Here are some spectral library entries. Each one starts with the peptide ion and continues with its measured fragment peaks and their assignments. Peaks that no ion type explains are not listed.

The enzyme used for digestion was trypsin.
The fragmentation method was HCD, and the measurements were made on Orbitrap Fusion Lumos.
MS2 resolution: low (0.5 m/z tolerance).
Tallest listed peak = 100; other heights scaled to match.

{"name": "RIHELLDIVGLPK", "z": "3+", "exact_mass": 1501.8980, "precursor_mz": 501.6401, "mzs": [147.02,204.11,244.12,257.23,268.63,325.15,381.69,407.15,414.16,427.76,439.20,484.30,513.21,514.29,536.13,545.08,573.86,621.60,626.22,627.13,630.26,649.35,741.25,742.29,762.26,763.21,854.52,877.19,967.60,990.59,1146.47], "intensities": [4,4,41,3,46,76,31,15,32,8,100,6,39,4,38,13,25,11,22,3,5,40,77,23,9,3,45,22,12,8,4], "annotation": ["y1","b3(2+)","y2","y5(2+)","b4(2+)","b5(2+)","b6(2+)","b3","y4","y8(2+)","b7(2+)","y9(2+)","y5","y5 13C","b4","b9(2+)","b10(2+)","b11-H2O(2+) or b11-NH3(2+)","y6","y6 13C","b11(2+)","b5","y7","y7 13C","b6","b6 13C","y8","b7","y9","b8","b10"]}
Estimated confidence: high, 99%

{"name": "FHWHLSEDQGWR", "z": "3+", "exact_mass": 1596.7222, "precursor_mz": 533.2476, "mzs": [159.03,174.99,257.13,285.17,304.75,361.18,395.65,404.90,418.09,439.15,471.07,484.16,495.66,526.75,527.55,546.21,564.19,590.74,608.04,608.87,657.22,661.27,712.51,725.52,790.33,877.12,878.16], "intensities": [18,14,13,64,20,34,25,70,51,22,17,74,20,95,96,58,12,13,61,17,100,48,12,37,63,85,27], "annotation": ["Imm-W","y1","a2","b2","b4(2+)","y2","y6(2+) or b6-H2O(2+)","b6(2+)","y3","y7(2+)","b3","y11(3+)","y8(2+)","b8(2+)","prec-H2O(3+)","y4","y9(2+)","b9(2+)","b4","b4 13C","y10(2+)","y5","b11(2+)","y11(2+)","y6","y7","y7 13C"]}
Estimated confidence: high, 98%

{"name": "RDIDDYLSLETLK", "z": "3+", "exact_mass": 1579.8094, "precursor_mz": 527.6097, "mzs": [136.07,260.10,345.67,361.23,385.12,402.30,480.63,489.98,500.02,521.56,603.15,604.26,615.22,690.33,778.27,785.29,803.26,804.32,891.32,978.28], "intensities": [19,2,5,4,2,5,2,14,4,15,16,2,61,100,95,3,20,3,12,3], "annotation": ["Imm-Y","y2","y6(2+)","y3","b3","y7(2+)","b8-H2O(2+)","b8(2+) or y4","b4","prec-H2O(3+)","y5","y5 13C","b5","y6","b6","y7-H2O","y7","y7 13C","b7","b8"]}
Estimated confidence: high, 99%

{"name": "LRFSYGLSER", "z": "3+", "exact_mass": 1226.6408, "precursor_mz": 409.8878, "mzs": [119.97,136.03,175.10,272.11,304.18,374.08,389.23,391.14,392.05,504.13,505.09,557.85,561.12,667.29,724.25], "intensities": [6,33,14,8,9,5,3,100,10,64,5,5,65,16,85], "annotation": ["Imm-F","Imm-Y","y1","y5-H2O(2+)","y2","y3-NH3","a3","y3","y3 13C","y4","y4 13C","y9(2+)","y5","b5","y6 or b6"]}
Estimated confidence: high, 99%

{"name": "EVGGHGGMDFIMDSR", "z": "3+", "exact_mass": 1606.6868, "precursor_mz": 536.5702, "mzs": [201.16,229.09,254.69,262.23,311.20,377.07,480.22,494.13,508.06,508.99,527.61,576.15,621.11,622.26,633.56,690.23,707.22,739.83,768.34,822.30,840.07,969.23,970.41,987.25,988.27,1100.23,1128.50], "intensities": [16,6,9,47,11,25,12,4,100,21,24,11,34,4,9,38,16,8,13,62,14,56,13,27,8,4,4], "annotation": ["a2","b2","y4(2+)","y2","y5(2+)","y3","b5","b10(2+)","y4","y4 13C","y9-NH3(2+) or y9-H2O(2+)","b7-H2O","y5","y5 13C","y11(2+)","y13(2+)","b8-H2O","y14(2+)","y6","b9-H2O","b9","b10-H2O","b10-H2O 13C","b10","b10 13C","b11","y10"]}
Estimated confidence: high, 99%

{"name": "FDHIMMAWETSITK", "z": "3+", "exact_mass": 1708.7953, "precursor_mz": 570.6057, "mzs": [230.05,248.09,400.14,424.13,432.90,468.10,513.22,516.58,549.04,550.14,564.66,581.08,644.11,678.19,679.09,781.59,846.22,847.38,864.30,935.31,1032.26], "intensities": [11,11,14,56,22,12,23,18,65,11,21,10,35,92,22,11,100,17,57,14,15], "annotation": ["y2-H2O","y2","b3","b7(2+)","y7(2+)","y8(2+)","b4","b8(2+)","y5","y5 13C","prec-H2O(3+)","b9(2+)","b5","y6","y6 13C","y13(2+)","b7","b7 13C","y7","y8","b8"]}
Estimated confidence: high, 99%